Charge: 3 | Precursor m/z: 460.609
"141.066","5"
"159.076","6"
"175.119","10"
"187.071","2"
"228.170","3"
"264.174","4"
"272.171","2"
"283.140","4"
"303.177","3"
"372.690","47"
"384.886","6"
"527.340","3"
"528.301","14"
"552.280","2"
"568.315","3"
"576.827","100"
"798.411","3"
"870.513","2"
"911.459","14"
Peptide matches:
* VKPGQTIQ(deam)VRPR: high, 90%
Chemical formula: C60H106N20O17
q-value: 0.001
Neutral mass: 1378.805 Da
Peak identities: {"y1": 175.119, "b2": 228.170, "y4^2": 264.174, "y2": 272.171, "int PGQ": 283.140, "y10^3": 384.886, "y4": 527.340, "y9^2": 528.301, "y10-17^2": 568.315, "y10^2": 576.827, "y7": 870.513}

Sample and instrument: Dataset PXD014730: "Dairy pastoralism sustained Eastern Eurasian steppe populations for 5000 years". Sample conditions: organism: Homo sapiens (ancient); material: dental calculus; extract: demineralized, SP3 protein extraction. Protease used: trypsin. The spectra were recorded on Q Exactive.